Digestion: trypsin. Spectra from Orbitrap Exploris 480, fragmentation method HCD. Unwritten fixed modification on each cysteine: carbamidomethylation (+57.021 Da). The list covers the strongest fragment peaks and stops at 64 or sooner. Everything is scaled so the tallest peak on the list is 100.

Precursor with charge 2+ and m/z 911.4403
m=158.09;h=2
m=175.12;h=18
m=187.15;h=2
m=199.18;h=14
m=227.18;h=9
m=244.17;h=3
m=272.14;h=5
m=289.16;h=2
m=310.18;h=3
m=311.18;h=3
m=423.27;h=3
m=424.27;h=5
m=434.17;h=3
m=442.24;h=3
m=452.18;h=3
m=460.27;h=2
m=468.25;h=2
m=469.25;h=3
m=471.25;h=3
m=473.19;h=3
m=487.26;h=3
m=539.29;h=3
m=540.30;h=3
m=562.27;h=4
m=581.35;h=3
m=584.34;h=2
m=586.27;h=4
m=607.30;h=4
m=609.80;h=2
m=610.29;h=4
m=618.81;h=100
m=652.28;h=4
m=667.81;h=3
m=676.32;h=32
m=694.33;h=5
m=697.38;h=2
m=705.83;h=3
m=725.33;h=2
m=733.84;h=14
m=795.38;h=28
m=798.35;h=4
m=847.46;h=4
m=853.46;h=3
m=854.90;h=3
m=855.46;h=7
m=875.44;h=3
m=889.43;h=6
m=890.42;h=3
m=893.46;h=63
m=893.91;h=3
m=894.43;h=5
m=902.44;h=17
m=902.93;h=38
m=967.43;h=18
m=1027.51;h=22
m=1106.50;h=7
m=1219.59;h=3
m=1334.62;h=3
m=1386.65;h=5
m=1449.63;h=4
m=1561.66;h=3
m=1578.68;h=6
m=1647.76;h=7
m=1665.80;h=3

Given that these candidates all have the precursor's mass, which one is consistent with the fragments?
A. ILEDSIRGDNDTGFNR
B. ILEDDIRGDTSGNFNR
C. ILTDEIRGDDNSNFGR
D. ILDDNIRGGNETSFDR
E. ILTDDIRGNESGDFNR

B

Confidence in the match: 99%
Fragment ions:
- y1-NH3, 158.09
- y1, 175.12
- a2, 199.18
- b2, 227.18
- y2-NH3, 272.14
- y2, 289.16
- int DIRG, 442.24
- b4, 471.25
- int LEDD, 473.19
- y10(2+), 562.27
- b5, 586.27
- y5, 607.30
- y11-H2O(2+), 609.80
- y11-NH3(2+), 610.29
- y11(2+), 618.81
- y12-NH3(2+), 667.81
- y12(2+), 676.32
- y6, 694.33
- y13-NH3(2+), 725.33
- y13(2+), 733.84
- y7, 795.38
- y14(2+), 798.35
- y15(2+), 854.90
- b7, 855.46
- precursor-H2O(2+), 902.44
- precursor-NH3(2+), 902.93
- y9, 967.43
- b9, 1027.51
- y10-NH3, 1106.50
- y11-NH3, 1219.59
- y12-NH3, 1334.62
- b13, 1386.65
- y13-NH3, 1449.63
- y14-NH3, 1578.68
- b15, 1647.76